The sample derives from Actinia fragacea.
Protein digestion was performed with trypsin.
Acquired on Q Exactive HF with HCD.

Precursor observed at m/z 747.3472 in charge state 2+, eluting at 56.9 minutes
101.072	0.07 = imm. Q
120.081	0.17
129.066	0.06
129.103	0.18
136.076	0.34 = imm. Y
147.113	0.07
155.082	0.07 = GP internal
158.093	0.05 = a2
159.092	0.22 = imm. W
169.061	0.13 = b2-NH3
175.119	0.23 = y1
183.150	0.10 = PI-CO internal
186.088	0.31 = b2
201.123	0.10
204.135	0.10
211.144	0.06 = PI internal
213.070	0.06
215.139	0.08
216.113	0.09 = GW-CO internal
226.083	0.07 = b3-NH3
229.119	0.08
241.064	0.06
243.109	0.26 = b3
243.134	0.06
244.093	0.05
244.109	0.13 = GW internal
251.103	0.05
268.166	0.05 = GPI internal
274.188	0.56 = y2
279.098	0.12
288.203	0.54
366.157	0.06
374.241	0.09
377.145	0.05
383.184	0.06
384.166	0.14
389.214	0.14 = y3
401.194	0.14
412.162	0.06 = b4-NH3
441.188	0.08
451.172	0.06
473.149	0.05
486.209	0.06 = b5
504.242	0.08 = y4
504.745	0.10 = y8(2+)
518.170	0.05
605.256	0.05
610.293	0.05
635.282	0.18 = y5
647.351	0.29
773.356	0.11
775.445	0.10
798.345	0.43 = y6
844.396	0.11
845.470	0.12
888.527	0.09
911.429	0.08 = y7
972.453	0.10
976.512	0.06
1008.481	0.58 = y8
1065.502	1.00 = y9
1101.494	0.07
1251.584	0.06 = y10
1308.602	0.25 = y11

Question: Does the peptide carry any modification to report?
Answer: No modifications to list.

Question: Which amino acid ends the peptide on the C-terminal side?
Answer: Arginine, written R.

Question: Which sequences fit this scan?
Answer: GQGWGPIYMDDVR
Posterior probability: 0.99

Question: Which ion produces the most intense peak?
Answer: m/z 1065.502: y9, the last 9 residues (GPIYMDDVR), charge 1+.

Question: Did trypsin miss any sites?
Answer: No, none.